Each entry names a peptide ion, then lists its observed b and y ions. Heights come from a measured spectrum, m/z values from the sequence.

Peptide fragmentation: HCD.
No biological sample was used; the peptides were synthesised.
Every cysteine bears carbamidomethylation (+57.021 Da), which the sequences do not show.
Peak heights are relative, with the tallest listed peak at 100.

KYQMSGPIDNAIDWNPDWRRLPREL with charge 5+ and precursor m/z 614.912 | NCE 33
132.102/10 y(1)
292.166/5 b(2)
319.652/2 b(5)++
348.163/3 b(6)++
375.893/14 y(8)+++
392.245/1 y(6)++
396.689/9 b(7)++
417.246/3 y(3)
420.224/24 b(3)
446.586/5 y(10)+++
484.600/7 y(11)+++
510.745/2 b(9)++
514.298/3 y(4)
546.627/92 y(12)+++
551.265/12 b(4)
563.336/59 y(8)++
584.969/71 y(13)+++
603.285/10 b(11)++
620.849/2 y(9)++
622.664/87 y(14)+++
627.382/3 y(5)
638.297/8 b(5)
646.343/48 y(15)+++
669.375/18 y(10)++
684.357/49 y(16)+++
695.318/100 b(6)
722.699/93 y(17)+++
760.394/20 y(18)+++
792.371/4 b(7)
792.745/6 y(19)+++
811.752/3 y(20)+++
819.437/25 y(12)++
876.950/20 y(13)++
905.455/7 b(8)
933.492/7 y(14)++
969.011/3 y(15)++
1020.482/7 b(9)
1083.546/2 y(17)++

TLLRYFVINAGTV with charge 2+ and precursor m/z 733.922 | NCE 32
118.086/12 y(1)
215.139/16 b(2)
219.134/48 y(2)
276.155/11 y(3)
328.223/1 b(3)
347.193/4 y(4)
397.732/7 b(6)++
447.266/15 b(7)++
461.235/7 y(5)
484.324/16 b(4)
503.808/10 b(8)++
560.829/13 b(9)++
574.320/4 y(6)
596.348/23 b(10)++
624.859/2 b(11)++
647.388/8 b(5)
675.382/3 b(12)++
794.456/35 b(6)
893.524/100 b(7)
1006.608/81 b(8)
1120.651/47 b(9)
1139.621/2 y(10)
1191.688/25 b(10)
1248.710/31 b(11)
1252.705/4 y(11)
1349.758/3 b(12)

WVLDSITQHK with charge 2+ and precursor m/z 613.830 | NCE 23
147.113/4 y(1)
284.172/6 y(2)
286.155/56 b(2)
399.239/8 b(3)
412.230/3 y(3)
471.256/25 y(8)++
513.278/14 y(4)
514.266/8 b(4)
520.790/9 y(9)++
601.298/2 b(5)
626.362/5 y(5)
713.394/16 y(6)
828.421/28 y(7)
941.505/100 y(8)
943.488/10 b(8)
1040.573/8 y(9)
1080.547/2 b(9)

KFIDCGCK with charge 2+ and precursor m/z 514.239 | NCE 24
147.113/7 y(1)
276.171/10 b(2)
307.143/2 y(2)
364.165/4 y(3)
389.255/7 b(3)
450.191/1 y(7)++
504.282/30 b(4)
524.196/48 y(4)
639.223/22 y(5)
721.334/1 b(6)
752.307/55 y(6)
881.364/8 b(7)
899.375/100 y(7)

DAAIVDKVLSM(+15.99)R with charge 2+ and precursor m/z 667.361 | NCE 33
175.119/11 y(1)
187.071/34 b(2)
258.108/100 b(3)
322.154/2 y(2)
371.193/38 b(4)
375.221/4 y(6)++
409.186/12 y(3)
432.734/4 y(7)++
470.261/9 b(5)
482.268/13 y(8)++
522.270/23 y(4)
538.810/16 y(9)++
574.329/14 y(10)++
585.288/2 b(6)
609.847/8 y(11)++
621.339/22 y(5)
749.434/22 y(6)
812.451/7 b(8)
864.461/41 y(7)
925.535/3 b(9)
963.529/45 y(8)
1076.613/7 y(9)

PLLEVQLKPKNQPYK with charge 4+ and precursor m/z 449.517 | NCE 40
147.113/51 y(1)
204.118/4 y(3)++
211.144/100 b(2)
292.164/7 y(7)+++
310.176/35 y(2)
324.228/42 b(3)
389.216/5 y(6)++
407.229/57 y(3)
437.743/18 y(7)++
453.271/59 b(4)
501.790/8 y(8)++
535.287/9 y(4)
552.339/13 b(5)
558.332/5 y(9)++
622.362/6 y(10)++
649.330/17 y(5)
671.896/11 y(11)++
736.417/6 y(12)++
777.425/14 y(6)
874.478/82 y(7)
1002.573/15 y(8)
1115.657/8 y(9)

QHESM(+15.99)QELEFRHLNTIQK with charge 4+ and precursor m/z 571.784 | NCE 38
147.113/100 y(1)
198.087/12 b(3)++
266.125/41 b(2)
275.171/99 y(2)
315.121/31 b(5)++
379.150/12 b(6)++
388.255/35 y(3)
395.167/31 b(3)
482.199/47 b(4)
489.303/24 y(4)
578.833/60 y(9)++
603.346/49 y(5)
629.235/66 b(5)
643.354/79 y(10)++
699.896/77 y(11)++
716.430/10 y(6)
757.293/13 b(6)
764.418/35 y(12)++

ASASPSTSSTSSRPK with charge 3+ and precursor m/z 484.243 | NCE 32
147.113/1 y(1)
159.076/34 b(2)
230.114/2 b(3)
244.166/6 y(2)
287.669/2 y(5)++
317.146/5 b(4)
338.193/1 y(6)++
381.709/3 y(7)++
400.267/2 y(3)
414.198/1 b(5)
425.225/3 y(8)++
475.749/7 y(9)++
487.299/8 y(4)
519.265/12 y(10)++
567.791/100 y(11)++
574.331/23 y(5)
611.307/32 y(12)++
646.826/12 y(13)++
675.378/21 y(6)
690.342/8 y(14)++
762.410/24 y(7)
849.442/29 y(8)
950.490/22 y(9)
1037.522/22 y(10)
1134.575/9 y(11)

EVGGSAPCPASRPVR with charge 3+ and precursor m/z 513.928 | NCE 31
175.119/3 y(1)
229.118/4 b(2)
371.240/1 y(3)
391.735/5 y(7)++
471.751/4 y(8)++
520.277/88 y(9)++
555.795/26 y(10)++
599.311/17 y(11)++
627.822/12 y(12)++
656.333/100 y(13)++
705.867/1 y(14)++
782.463/2 y(7)
1039.547/1 y(9)

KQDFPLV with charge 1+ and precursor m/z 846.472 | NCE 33
118.086/2 y(1)
231.170/10 y(2)
257.161/29 b(2)
328.223/95 y(3)
372.188/39 b(3)
475.292/32 y(4)
519.256/100 b(4)
590.318/1 y(5)
616.309/11 b(5)
718.377/2 y(6)
729.393/20 b(6)

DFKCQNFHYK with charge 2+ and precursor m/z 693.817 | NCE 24
147.113/8 y(1)
263.103/4 b(2)
310.176/30 y(2)
391.198/4 b(3)
447.235/15 y(3)
498.721/6 y(7)++
539.232/16 b(8)++
551.228/9 b(4)
562.769/65 y(8)++
594.303/6 y(4)
620.764/21 b(9)++
636.303/100 y(9)++
679.287/5 b(5)
708.346/14 y(5)
793.330/2 b(6)
836.405/17 y(6)
940.398/4 b(7)
996.436/71 y(7)
1077.457/17 b(8)
1124.531/9 y(8)
1240.520/8 b(9)

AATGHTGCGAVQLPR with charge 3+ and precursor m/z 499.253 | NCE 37
136.589/2 y(2)++
143.081/15 b(2)
175.119/22 y(1)
244.129/1 b(3)
257.161/1 y(4)++
272.172/46 y(2)
385.256/38 y(3)
407.169/3 b(9)++
438.210/7 b(5)
513.314/100 y(4)
539.257/6 b(6)
596.279/1 b(7)
598.304/8 y(11)++
612.383/53 y(5)
626.814/1 y(12)++
677.338/5 y(13)++
683.420/8 y(6)
712.857/1 y(14)++
740.441/20 y(7)
756.309/3 b(8)
813.331/29 b(9)
884.368/24 b(10)
900.472/7 y(8)
957.493/30 y(9)
983.436/3 b(11)
1058.541/30 y(10)